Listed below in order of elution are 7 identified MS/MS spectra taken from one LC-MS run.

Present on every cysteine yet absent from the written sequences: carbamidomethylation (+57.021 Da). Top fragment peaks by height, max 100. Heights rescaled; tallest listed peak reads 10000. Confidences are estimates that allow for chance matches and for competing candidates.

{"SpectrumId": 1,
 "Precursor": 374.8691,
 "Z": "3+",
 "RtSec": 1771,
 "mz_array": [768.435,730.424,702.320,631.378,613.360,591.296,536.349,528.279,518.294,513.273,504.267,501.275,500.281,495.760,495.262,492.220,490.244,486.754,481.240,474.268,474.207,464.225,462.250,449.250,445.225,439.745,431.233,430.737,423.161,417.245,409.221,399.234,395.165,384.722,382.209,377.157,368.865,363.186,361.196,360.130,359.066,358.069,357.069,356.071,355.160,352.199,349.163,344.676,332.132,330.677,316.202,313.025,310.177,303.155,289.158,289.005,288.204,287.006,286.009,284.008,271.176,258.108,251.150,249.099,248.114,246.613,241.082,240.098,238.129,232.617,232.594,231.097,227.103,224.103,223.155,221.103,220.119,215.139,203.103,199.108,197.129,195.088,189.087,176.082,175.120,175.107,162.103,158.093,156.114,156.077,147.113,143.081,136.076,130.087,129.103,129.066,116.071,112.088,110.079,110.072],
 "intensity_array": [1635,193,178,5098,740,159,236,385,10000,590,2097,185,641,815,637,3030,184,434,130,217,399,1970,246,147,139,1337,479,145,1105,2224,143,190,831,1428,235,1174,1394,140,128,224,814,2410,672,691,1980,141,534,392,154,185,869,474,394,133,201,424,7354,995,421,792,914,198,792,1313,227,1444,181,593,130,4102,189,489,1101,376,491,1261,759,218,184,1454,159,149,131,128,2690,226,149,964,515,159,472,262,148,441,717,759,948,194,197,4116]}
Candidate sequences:
1. PEQHLTELR 99%
Chemical formula: C48H79N15O16; Bond coverage: 8 of 8; From protein: COP9 signalosome complex subunit 7a (COPS7A, Q9UBW8)
Peak labels:
m/z 110.07: Imm-H
m/z 112.09: Imm-R-NH3
m/z 158.09: y1-NH3
m/z 175.12: y1
m/z 197.13: LT-H2O internal
m/z 199.11: a2
m/z 203.10: TE-CO internal
m/z 215.14: LT internal
m/z 223.16: HL-CO internal
m/z 227.10: b2
m/z 231.10: TE internal
m/z 240.10: EQ-H2O internal
m/z 246.61: b4²⁺
m/z 251.15: HL internal
m/z 258.11: EQ internal
m/z 271.18: y2-NH3
m/z 288.20: y2
m/z 303.16: b5²⁺
m/z 344.68: b6-H2O²⁺
m/z 352.20: HLT internal
m/z 355.16: b3
m/z 368.87: precursor-H2O³⁺
m/z 377.16: EQH-H2O internal
m/z 384.72: y6²⁺
m/z 395.17: EQH internal
m/z 399.23: y3-H2O
m/z 417.25: y3
m/z 439.75: y7-H2O²⁺
m/z 464.23: a4
m/z 474.21: b4-H2O
m/z 481.24: HLTE internal
m/z 492.22: b4
m/z 500.28: y4-H2O
m/z 504.27: y8-H2O²⁺
m/z 513.27: y8²⁺
m/z 518.29: y4
m/z 613.36: y5-H2O
m/z 631.38: y5
m/z 768.44: y6

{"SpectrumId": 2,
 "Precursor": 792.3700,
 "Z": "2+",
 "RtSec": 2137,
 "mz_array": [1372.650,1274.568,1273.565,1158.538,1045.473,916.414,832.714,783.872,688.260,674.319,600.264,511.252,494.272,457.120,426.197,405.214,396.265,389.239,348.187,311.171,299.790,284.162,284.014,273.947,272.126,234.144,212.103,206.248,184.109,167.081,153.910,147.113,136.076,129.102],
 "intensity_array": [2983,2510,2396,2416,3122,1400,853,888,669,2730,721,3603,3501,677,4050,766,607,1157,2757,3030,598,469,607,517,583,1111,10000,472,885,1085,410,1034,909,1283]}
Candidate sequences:
1. PNVDLENQYYNSK 99%
Chemical formula: C69H102N18O25; Bond coverage: 10 of 12; From protein: COP9 signalosome complex subunit 2 (COPS2, P61201)
Peak labels:
m/z 129.10: y1-H2O
m/z 136.08: Imm-Y
m/z 147.11: y1
m/z 184.11: a2
m/z 212.10: b2
m/z 234.14: y2
m/z 311.17: b3
m/z 348.19: y3
m/z 426.20: b4
m/z 511.25: y4
m/z 674.32: y5
m/z 916.41: y7
m/z 1045.47: y8
m/z 1158.54: y9
m/z 1273.57: y10
m/z 1274.57: y10 iso1
m/z 1372.65: y11

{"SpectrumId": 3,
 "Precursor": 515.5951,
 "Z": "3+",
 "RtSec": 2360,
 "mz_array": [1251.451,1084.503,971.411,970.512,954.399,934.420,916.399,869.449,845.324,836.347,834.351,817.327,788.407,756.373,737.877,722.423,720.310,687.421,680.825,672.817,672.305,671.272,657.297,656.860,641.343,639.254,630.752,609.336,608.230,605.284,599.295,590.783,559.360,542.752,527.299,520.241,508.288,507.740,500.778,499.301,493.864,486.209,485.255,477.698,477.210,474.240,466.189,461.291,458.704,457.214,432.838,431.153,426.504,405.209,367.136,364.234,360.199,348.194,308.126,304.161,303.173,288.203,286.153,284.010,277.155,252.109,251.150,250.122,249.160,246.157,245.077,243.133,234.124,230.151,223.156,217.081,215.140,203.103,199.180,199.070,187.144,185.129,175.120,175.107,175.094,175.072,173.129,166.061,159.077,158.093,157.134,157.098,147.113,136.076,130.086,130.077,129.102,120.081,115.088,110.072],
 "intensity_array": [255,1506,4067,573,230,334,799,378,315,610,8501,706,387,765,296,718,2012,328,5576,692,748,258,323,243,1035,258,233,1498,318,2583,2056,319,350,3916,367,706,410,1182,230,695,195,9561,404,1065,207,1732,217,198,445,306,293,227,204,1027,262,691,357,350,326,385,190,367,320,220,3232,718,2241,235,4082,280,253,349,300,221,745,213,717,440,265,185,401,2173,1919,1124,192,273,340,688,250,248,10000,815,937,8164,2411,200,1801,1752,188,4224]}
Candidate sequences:
1. ALYLLHNDMNNAR 99%
Chemical formula: C66H105N21O20S; Bond coverage: 11 of 12; From protein: COP9 signalosome complex subunit 8 (COPS8, Q99627)
Peak labels:
m/z 110.07: Imm-H
m/z 136.08: Imm-Y
m/z 157.13: a2
m/z 158.09: y1-NH3
m/z 175.12: y1
m/z 185.13: b2
m/z 223.16: LH-CO internal
m/z 246.16: y2
m/z 249.16: LY-CO internal
m/z 251.15: LH internal
m/z 252.11: HN internal
m/z 277.16: LY internal
m/z 348.19: b3
m/z 360.20: y3
m/z 364.23: LLH internal
m/z 367.14: HND internal
m/z 457.21: y4-NH3
m/z 474.24: y4
m/z 477.21: y8-H2O²⁺
m/z 477.70: y8-NH3²⁺
m/z 486.21: y8²⁺
m/z 527.30: YLLH internal
m/z 542.75: y9²⁺
m/z 590.78: y10-NH3²⁺
m/z 599.30: y10²⁺
m/z 605.28: y5
m/z 672.31: y11-NH3²⁺
m/z 680.83: y11²⁺
m/z 720.31: y6
m/z 817.33: y7-NH3
m/z 834.35: y7
m/z 971.41: y8
m/z 1084.50: y9

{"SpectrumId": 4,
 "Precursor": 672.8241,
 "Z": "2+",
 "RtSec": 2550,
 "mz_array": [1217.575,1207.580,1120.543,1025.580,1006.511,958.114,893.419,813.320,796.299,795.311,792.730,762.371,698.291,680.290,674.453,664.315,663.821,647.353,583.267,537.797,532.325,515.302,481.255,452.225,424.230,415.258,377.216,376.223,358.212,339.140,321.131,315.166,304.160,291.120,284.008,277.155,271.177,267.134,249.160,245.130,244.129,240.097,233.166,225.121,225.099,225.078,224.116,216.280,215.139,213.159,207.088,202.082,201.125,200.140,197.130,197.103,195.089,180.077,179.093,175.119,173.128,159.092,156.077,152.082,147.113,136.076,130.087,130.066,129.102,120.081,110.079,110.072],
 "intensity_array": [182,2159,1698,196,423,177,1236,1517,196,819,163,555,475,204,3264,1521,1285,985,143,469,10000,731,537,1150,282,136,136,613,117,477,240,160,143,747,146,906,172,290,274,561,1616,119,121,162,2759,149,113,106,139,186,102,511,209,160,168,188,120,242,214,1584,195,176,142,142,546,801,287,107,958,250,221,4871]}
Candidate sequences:
1. HSNIMDDPFIR 99%
Chemical formula: C58H89N17O18S; Bond coverage: 8 of 10; From protein: COP9 signalosome complex subunit 2 (COPS2, P61201)
Peak labels:
m/z 110.07: Imm-H
m/z 120.08: Imm-F
m/z 175.12: y1
m/z 197.10: a2
m/z 202.08: SN internal
m/z 207.09: b2-H2O
m/z 225.10: b2
m/z 245.13: PF internal
m/z 271.18: y2-NH3
m/z 315.17: SNI internal
m/z 321.13: b3-H2O
m/z 339.14: b3
m/z 358.21: PFI internal
m/z 424.23: a4
m/z 452.23: b4
m/z 515.30: y4-NH3
m/z 532.33: y4
m/z 583.27: b5
m/z 647.35: y5
m/z 663.82: precursor-H2O²⁺
m/z 664.32: precursor-NH3²⁺
m/z 680.29: b6-H2O
m/z 698.29: b6
m/z 762.37: y6
m/z 795.31: b7-H2O
m/z 796.30: b7-NH3
m/z 813.32: b7
m/z 893.42: y7
m/z 1006.51: y8
m/z 1120.54: y9
m/z 1207.58: y10

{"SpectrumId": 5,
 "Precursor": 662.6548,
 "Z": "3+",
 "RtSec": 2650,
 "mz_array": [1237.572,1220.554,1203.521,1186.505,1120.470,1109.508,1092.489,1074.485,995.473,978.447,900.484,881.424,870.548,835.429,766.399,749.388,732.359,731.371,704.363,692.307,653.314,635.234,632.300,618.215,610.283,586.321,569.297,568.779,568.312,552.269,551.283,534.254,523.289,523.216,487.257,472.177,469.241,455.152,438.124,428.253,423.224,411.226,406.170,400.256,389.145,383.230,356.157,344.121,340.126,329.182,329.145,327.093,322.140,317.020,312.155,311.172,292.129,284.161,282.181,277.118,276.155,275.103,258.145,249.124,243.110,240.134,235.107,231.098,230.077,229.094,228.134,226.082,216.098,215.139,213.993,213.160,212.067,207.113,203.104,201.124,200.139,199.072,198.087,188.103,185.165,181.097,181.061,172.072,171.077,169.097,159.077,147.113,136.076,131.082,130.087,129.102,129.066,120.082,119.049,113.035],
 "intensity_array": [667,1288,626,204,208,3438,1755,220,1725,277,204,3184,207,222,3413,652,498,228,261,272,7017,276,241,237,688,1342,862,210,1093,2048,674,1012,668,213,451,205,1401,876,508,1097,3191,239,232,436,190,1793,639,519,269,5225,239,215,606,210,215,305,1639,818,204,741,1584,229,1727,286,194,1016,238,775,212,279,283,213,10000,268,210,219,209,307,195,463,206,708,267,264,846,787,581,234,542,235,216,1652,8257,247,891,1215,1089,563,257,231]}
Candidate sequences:
1. TNLVSAYQNNDITEFEK 99%
Chemical formula: C86H132N22O32; Bond coverage: 14 of 16; From protein: COP9 signalosome complex subunit 2 (COPS2, P61201)
Peak labels:
m/z 120.08: Imm-F
m/z 129.10: y1-H2O
m/z 130.09: y1-NH3
m/z 131.08: SA-CO internal
m/z 136.08: Imm-Y
m/z 147.11: y1
m/z 159.08: SA internal
m/z 185.17: LV-CO internal
m/z 188.10: a2
m/z 198.09: b2-H2O
m/z 199.07: b2-NH3
m/z 200.14: NL-CO internal
m/z 203.10: TE-CO internal
m/z 207.11: AY-CO internal
m/z 213.16: LV internal
m/z 215.14: IT internal
m/z 216.10: b2
m/z 228.13: NL internal
m/z 229.09: NN internal
m/z 230.08: ND internal
m/z 231.10: TE internal
m/z 235.11: AY internal
m/z 243.11: QN internal
m/z 249.12: EF-CO internal
m/z 258.15: y2-H2O
m/z 276.16: y2
m/z 277.12: EF internal
m/z 292.13: YQ internal
m/z 311.17: b3-H2O
m/z 312.16: b3-NH3
m/z 322.14: SAY internal
m/z 329.18: b3
m/z 344.12: NND internal
m/z 400.26: a4
m/z 406.17: YQN internal
m/z 411.23: b4-NH3
m/z 423.22: y3
m/z 428.25: b4
m/z 472.18: QNND internal
m/z 534.25: y4-H2O
m/z 552.27: y4
m/z 568.31: b6-H2O
m/z 569.30: b6-NH3
m/z 586.32: b6
m/z 610.28: y10-H2O²⁺
m/z 653.31: y5
m/z 692.31: y11-NH3²⁺
m/z 731.37: b7-H2O
m/z 732.36: b7-NH3
m/z 749.39: b7
m/z 766.40: y6
m/z 881.42: y7
m/z 978.45: y8-NH3
m/z 995.47: y8
m/z 1092.49: y9-NH3
m/z 1109.51: y9
m/z 1203.52: b11-NH3
m/z 1220.55: b11
m/z 1237.57: y10

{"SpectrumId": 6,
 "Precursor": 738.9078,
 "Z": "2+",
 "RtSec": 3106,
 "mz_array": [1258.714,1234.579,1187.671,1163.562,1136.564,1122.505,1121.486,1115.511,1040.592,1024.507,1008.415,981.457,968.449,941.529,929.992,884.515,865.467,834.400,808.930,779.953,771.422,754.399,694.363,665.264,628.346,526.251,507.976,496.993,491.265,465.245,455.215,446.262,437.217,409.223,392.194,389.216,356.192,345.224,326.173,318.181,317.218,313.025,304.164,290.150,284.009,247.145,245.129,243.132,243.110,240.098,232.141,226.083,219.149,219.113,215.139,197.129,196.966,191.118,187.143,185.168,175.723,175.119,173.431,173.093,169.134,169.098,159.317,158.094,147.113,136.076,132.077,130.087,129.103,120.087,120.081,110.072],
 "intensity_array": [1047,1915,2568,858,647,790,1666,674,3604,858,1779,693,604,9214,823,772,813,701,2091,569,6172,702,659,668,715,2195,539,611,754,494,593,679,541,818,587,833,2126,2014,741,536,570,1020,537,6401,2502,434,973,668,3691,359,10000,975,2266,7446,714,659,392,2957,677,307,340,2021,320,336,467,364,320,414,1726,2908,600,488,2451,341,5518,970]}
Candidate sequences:
1. FAAFVGLPVEEAVK 99%
Chemical formula: C71H109N15O19; Bond coverage: 9 of 13; From protein: COP9 signalosome complex subunit 8 (COPS8, Q99627)
Peak labels:
m/z 120.08: Imm-F
m/z 129.10: y1-H2O
m/z 130.09: y1-NH3
m/z 147.11: y1
m/z 169.13: PV-CO internal
m/z 191.12: a2
m/z 197.13: PV internal
m/z 219.11: b2
m/z 219.15: FV-CO internal
m/z 247.15: FV internal
m/z 290.15: b3
m/z 304.16: FVG internal
m/z 317.22: y3
m/z 318.18: AFV internal
m/z 326.17: PVE internal
m/z 389.22: AAFV internal
m/z 409.22: a4
m/z 437.22: b4
m/z 446.26: y4
m/z 455.22: PVEE internal
m/z 526.25: PVEEA internal
m/z 754.40: y7-NH3
m/z 771.42: y7
m/z 884.52: y8
m/z 941.53: y9
m/z 1040.59: y10
m/z 1187.67: y11
m/z 1258.71: y12

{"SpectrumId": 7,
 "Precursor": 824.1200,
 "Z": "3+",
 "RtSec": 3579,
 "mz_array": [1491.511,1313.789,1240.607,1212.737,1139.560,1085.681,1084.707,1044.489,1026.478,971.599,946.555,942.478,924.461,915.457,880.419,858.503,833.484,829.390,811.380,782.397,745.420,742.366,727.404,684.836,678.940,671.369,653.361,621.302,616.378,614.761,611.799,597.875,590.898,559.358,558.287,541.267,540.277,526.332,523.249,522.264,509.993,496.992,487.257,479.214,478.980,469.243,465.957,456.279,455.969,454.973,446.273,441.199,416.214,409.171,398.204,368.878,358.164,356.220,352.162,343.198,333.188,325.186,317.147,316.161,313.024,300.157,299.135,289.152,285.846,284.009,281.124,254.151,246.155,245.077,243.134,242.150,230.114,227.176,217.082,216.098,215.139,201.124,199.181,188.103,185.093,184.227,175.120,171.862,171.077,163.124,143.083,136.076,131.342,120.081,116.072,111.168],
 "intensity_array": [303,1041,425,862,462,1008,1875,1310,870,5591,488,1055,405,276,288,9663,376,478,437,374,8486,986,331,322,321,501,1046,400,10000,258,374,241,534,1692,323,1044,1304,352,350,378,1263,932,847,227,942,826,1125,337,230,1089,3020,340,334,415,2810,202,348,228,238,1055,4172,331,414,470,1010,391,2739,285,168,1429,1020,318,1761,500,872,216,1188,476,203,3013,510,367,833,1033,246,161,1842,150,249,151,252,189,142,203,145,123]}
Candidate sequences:
1. NTTVAALEDELTQLILEGLISAR 99%
Chemical formula: C107H184N28O38; Bond coverage: 19 of 22; From protein: COP9 signalosome complex subunit 1 (GPS1, Q13098)
Peak labels:
m/z 143.08: AA internal
m/z 175.12: y1
m/z 188.10: a2
m/z 199.18: LI-CO internal
m/z 201.12: TV internal
m/z 215.14: LT internal
m/z 216.10: b2
m/z 217.08: ED-CO internal
m/z 227.18: LI internal
m/z 230.11: TQ internal
m/z 242.15: QL internal
m/z 243.13: LE internal
m/z 245.08: ED internal
m/z 246.16: y2
m/z 289.15: a3
m/z 299.14: b3-H2O
m/z 300.16: LEG internal
m/z 316.16: y3-NH3
m/z 317.15: b3
m/z 325.19: LTQ-H2O internal
m/z 333.19: y3
m/z 343.20: LTQ internal
m/z 356.22: ILE internal
m/z 358.16: LED internal
m/z 398.20: b4-H2O
m/z 416.21: b4
m/z 446.27: y4
m/z 456.28: LTQL internal
m/z 469.24: b5-H2O
m/z 487.26: b5
m/z 540.28: b6-H2O
m/z 541.27: b6-NH3
m/z 558.29: b6
m/z 559.36: y5
m/z 597.88: y11-H2O²⁺
m/z 616.38: y6
m/z 653.36: b7-H2O
m/z 671.37: b7
m/z 727.40: y7-H2O
m/z 745.42: y7
m/z 782.40: b8-H2O
m/z 858.50: y8
m/z 915.46: b9
m/z 971.60: y9
m/z 1026.48: b10-H2O
m/z 1044.49: b10
m/z 1139.56: b11-H2O
m/z 1212.74: y11
m/z 1240.61: b12-H2O
m/z 1313.79: y12

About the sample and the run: Sample from Homo sapiens. The method of fragmentation was HCD.